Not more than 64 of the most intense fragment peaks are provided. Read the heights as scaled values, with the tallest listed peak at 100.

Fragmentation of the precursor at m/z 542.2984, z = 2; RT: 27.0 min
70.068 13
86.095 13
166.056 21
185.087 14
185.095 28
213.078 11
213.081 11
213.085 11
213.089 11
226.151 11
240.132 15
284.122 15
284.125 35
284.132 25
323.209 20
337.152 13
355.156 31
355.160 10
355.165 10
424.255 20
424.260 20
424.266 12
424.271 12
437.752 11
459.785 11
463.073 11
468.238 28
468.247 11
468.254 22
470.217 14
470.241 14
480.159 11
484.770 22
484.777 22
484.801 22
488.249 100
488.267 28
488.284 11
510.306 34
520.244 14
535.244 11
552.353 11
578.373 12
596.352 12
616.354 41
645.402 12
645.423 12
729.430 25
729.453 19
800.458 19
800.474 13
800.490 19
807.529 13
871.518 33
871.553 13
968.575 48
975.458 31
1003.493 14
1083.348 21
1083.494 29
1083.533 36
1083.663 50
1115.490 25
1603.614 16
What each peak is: immonium P at 70.068, immonium L/I at 86.095, y1 at 166.056, a2 at 185.095, b2 at 213.085, b3 at 284.125, int KPP at 323.209, b4-H2O at 337.152, b4 at 355.160, y4-CH4SO at 424.255, b5 at 468.247, y9^2+ at 484.777, y4 at 488.249, y5-CH4SO at 552.353, b6 at 596.352, y5 at 616.354, y6 at 729.430, y7 at 800.474, y8 at 871.518, y9 at 968.575
Top candidate: DPAALKPPKM[Oxidation]
ID confidence: near certain, 99%
Modifications: oxidation on M10 | Mass error: +2.6 ppm | Protein match: Putative monooxygenase p33MONOX (KIAA1191, Q96A73) | Taxon: Homo sapiens | Measured neutral mass: 1082.582 Da | Order not shown by the fragments: P7-K9

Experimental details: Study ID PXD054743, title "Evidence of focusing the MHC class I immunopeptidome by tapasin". Sample species: Homo sapiens. Recorded for this sample: strain: LCL 721.220; material: B-lymphoblast cell line; genotype: HLA-B*44:05 with tapasin; extract: MHC class I immunoaffinity purified peptides, acid eluted; fraction: 4. No enzymatic digestion preceded the measurement of these peptides. Note that the instrument was TripleTOF 5600.